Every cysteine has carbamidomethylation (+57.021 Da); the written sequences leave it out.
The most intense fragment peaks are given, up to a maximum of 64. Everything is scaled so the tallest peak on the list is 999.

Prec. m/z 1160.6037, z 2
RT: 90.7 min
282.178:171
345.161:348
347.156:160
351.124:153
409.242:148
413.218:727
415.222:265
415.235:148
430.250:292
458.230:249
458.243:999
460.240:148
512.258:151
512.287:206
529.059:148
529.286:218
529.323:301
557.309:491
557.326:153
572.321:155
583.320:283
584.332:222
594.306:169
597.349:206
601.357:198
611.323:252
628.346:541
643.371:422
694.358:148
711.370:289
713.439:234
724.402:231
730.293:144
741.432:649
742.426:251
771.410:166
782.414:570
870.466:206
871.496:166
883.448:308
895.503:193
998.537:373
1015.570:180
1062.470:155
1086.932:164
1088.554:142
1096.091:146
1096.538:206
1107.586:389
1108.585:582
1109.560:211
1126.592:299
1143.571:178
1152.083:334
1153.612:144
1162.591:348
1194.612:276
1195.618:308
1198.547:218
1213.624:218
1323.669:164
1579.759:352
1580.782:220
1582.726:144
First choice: MNVLVAIEQQSPDIAQAVHEK - tentative, 50% / MNVLVALEQQSPDIAQAVHEK - tentative, 50%
What each peak is (top candidate): 458.243 [b4], 413.218 [y3], 741.432 [b7], 1108.585 [b10-H2O], 782.414 [y7], 628.346 [b6], 557.309 [b5], 1107.586 [y10], 998.537 [b9], 1579.759 [y14], 345.161 [b3], 1152.083 [prec-NH3²⁺], 1195.618 [b11-H2O], 1126.592 [b10], 430.250 [a4], 711.370 [y6], 583.320 [y5], 1194.612 [y11], 611.323 [b6-NH3], 713.439 [a7], 724.402 [b7-NH3], 1213.624 [b11], 1109.560 [b10-NH3], 512.287 [y4], 870.466 [b8], 895.503 [y8], 694.358 [y6-NH3]

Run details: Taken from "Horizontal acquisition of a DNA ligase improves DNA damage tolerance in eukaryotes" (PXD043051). The sample was prepared from Adineta vaga. Recorded for this sample: material: whole animal soluble protein extract. The sample was digested using trypsin. Instrument for these spectra: timsTOF Pro.